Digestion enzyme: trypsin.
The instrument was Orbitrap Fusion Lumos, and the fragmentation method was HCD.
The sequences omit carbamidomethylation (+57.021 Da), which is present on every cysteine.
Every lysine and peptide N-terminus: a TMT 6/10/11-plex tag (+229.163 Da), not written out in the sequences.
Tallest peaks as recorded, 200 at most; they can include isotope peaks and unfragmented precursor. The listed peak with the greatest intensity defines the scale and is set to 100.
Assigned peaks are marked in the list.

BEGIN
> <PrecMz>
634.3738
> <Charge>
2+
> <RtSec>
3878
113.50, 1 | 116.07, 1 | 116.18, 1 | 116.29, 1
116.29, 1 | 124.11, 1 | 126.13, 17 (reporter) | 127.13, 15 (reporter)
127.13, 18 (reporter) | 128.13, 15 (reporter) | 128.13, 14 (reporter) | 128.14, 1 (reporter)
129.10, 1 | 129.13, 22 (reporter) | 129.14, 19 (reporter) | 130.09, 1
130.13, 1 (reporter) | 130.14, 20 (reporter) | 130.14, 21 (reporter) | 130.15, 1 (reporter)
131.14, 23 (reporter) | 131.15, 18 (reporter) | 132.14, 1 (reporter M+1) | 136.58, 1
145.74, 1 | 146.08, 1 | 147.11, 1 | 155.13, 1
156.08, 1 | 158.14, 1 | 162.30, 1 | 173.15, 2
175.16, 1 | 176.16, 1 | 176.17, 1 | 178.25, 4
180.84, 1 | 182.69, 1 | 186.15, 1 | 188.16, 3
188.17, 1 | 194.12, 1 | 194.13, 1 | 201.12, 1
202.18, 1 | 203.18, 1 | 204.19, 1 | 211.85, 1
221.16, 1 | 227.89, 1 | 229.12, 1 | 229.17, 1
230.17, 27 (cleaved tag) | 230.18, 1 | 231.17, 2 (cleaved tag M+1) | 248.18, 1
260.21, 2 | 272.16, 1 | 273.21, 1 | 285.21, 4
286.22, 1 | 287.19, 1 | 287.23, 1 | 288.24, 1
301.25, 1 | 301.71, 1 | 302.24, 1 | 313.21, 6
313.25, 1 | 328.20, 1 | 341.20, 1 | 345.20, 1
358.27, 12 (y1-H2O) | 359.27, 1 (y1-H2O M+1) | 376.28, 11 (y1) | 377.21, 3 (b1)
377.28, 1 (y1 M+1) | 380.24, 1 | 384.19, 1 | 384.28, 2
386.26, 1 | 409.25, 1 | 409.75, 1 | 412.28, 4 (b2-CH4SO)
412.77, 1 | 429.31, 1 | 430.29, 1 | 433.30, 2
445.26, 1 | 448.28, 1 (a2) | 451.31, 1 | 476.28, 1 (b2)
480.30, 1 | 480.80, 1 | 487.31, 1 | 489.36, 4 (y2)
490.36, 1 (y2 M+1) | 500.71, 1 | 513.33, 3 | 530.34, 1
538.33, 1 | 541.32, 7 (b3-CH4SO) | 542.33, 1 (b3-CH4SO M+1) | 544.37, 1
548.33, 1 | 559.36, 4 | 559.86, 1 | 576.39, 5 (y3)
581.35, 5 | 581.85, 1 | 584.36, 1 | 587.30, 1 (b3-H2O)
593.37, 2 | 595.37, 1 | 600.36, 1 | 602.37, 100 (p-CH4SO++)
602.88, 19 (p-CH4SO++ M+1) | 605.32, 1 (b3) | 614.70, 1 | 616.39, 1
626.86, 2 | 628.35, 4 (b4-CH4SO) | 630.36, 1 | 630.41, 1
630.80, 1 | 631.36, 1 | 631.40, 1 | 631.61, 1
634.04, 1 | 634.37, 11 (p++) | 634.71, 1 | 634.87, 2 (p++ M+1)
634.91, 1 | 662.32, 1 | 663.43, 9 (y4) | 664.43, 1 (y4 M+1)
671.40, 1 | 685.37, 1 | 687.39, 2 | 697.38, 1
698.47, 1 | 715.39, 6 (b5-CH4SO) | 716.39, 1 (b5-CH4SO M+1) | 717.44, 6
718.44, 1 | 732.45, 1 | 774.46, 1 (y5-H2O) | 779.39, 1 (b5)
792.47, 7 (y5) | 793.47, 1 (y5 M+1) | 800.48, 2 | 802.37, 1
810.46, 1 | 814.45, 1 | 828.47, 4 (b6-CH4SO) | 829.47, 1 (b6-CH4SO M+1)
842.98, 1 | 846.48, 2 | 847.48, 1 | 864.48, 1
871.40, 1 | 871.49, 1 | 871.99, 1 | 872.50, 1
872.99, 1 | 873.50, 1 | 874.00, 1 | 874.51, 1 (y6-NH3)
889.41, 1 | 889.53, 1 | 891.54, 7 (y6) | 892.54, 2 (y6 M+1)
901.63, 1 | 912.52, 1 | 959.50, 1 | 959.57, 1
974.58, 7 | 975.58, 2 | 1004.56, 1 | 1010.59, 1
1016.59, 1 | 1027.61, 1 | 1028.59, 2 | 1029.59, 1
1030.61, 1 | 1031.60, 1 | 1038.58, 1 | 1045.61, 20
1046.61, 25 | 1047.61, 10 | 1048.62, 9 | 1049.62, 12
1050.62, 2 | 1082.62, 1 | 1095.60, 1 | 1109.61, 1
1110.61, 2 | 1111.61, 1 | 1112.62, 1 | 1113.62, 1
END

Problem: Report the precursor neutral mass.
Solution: Subtract 1.00728 from the m/z and multiply the result by 2: 1266.733 Da.

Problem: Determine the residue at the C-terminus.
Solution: K = lysine.

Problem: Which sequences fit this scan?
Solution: M[Oxidation]VESSLK (0.99)

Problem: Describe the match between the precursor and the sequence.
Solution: The expected m/z is 634.3702, making the error +5.6 ppm.

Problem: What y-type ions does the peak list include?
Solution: y1, y2, y3, y4, y5 and y6.

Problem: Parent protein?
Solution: Binding-protein-dependent transport systems inner membrane component (Dhaf_1486, B8FP13), residues 115 to 121.